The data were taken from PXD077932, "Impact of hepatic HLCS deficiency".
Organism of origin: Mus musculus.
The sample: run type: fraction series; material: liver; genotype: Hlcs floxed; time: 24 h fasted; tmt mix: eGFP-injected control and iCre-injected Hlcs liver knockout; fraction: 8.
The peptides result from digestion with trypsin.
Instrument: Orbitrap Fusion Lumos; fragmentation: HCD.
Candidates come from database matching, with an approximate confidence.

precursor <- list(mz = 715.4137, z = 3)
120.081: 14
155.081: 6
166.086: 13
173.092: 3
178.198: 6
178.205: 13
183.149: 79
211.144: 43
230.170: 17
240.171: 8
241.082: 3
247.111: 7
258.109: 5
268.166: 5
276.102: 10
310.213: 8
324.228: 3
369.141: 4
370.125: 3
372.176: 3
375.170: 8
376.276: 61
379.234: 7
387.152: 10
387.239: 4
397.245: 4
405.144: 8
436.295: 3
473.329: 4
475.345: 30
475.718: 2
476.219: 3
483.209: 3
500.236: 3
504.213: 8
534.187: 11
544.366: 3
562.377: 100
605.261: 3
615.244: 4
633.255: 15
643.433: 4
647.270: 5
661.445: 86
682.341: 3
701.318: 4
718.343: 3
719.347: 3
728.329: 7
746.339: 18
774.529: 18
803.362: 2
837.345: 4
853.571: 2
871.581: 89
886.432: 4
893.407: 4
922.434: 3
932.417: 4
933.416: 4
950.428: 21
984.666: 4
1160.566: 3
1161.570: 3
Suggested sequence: VM[+15.9949]QEEIFGPILPIVSVK[+229.1629]
Estimated confidence: 99%
PTMs: oxidation on M2 and a TMT 6/10/11-plex tag on K17
Molecular formula: C97[13C]4H167N20[15N]O27S
Calculated monoisotopic mass: 2143.2166 Da
Explained intensity: 90%
Backbone bonds with an ion: 14 of 16
Neutral mass: 2143.219 Da
Assignments:
120.08,F immonium
155.08,int(GP)
183.15,int(PI-CO)
211.14,int(PI)
230.17,cleaved tag
247.11,b(2)
258.11,int(QE)
268.17,int(GPI)
276.10,int(M[+15.9949]Q)
310.21,int(PIV)
324.23,int(PIL)
369.14,int(QEE-H2O)
372.18,int(EEI)
375.17,b(3)
376.28,y(1)
387.15,int(QEE)
397.25,int(PIVS)
405.14,int(M[+15.9949]QE)
436.30,y(6)^2
475.35,y(2)
476.22,a(4)
500.24,int(QEEI)
504.21,b(4)
534.19,int(M[+15.9949]QEE)
544.37,y(3)-H2O
562.38,y(3)
605.26,a(5)
615.24,b(5)-H2O
633.26,b(5)
643.43,y(4)-H2O
661.45,y(4)
682.34,b(6)-CH4SO
718.34,a(6)
728.33,b(6)-H2O
746.34,b(6)
774.53,y(5)
853.57,y(6)-H2O
871.58,y(6)
886.43,b(8)-CH4SO
893.41,b(7)
922.43,a(8)
932.42,b(8)-H2O
933.42,b(8)-H2O isotope
950.43,b(8)
984.67,y(7)
1160.57,b(10)
1161.57,b(10) isotope